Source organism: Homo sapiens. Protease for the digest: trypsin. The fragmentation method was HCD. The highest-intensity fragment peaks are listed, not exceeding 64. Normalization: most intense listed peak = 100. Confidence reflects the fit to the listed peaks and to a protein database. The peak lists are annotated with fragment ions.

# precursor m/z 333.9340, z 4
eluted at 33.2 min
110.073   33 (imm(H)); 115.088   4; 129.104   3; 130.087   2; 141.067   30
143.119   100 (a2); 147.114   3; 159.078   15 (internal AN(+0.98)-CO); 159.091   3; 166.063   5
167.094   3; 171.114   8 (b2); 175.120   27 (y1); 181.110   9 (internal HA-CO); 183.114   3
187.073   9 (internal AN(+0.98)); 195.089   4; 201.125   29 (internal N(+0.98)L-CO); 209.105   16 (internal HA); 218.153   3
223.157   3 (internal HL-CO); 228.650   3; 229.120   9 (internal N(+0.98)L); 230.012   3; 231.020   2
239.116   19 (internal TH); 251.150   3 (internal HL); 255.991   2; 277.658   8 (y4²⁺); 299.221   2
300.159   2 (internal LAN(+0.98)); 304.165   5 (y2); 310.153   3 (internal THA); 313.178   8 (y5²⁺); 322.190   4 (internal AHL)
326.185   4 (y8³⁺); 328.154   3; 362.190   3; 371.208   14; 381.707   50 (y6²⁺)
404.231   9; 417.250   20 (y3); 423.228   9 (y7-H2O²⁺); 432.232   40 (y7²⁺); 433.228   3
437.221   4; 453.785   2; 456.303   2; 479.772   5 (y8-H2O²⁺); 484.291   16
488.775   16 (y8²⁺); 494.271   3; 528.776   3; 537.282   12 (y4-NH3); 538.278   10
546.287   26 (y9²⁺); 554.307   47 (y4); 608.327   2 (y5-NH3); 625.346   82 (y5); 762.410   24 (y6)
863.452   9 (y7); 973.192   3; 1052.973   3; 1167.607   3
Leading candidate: GLAN(+0.98)LTHAHLER
Conf.: near certain, 99%
Chemical formula: C57H93N19O18; Calculated monoisotopic mass: 1331.6946 Da; Error: +9.2 ppm; Explained intensity: 81%; Protein: Nyctalopin (NYX, Q9GZU5); Species: Homo sapiens